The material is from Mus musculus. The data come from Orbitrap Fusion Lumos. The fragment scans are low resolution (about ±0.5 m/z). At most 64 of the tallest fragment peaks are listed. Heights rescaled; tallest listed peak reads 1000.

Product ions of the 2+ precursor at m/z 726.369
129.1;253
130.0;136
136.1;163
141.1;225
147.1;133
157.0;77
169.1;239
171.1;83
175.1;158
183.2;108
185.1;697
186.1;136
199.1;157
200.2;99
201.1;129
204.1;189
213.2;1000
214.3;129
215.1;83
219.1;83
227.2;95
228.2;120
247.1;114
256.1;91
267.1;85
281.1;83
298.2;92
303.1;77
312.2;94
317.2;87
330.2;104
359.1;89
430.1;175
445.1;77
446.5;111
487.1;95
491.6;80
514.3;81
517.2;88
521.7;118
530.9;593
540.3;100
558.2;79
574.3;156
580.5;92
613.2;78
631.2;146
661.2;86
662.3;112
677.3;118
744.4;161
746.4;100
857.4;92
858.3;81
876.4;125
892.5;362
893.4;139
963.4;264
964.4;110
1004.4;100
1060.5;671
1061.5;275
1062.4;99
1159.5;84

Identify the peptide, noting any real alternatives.
LVVPAS[Phospho]QCGSLIGK (confident, 98%)

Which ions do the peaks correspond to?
{"129.1": "y1-H2O", "147.1": "y1", "185.1": "a2", "204.1": "y2", "213.2": "b2", "312.2": "b3", "317.2": "y3", "517.2": "y5", "574.3": "y6", "677.3": "y7", "1004.4": "b10-H2O"}

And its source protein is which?
Poly(rC)-binding protein 2 (Pcbp2, Q61990), residues 102 to 115; the same sequence is also encoded elsewhere (other genes: 1).

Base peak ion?
m/z 213.2 is labelled b2, which refers to the first 2 residues (LV), charge 1+.

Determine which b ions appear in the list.
b2 and b3.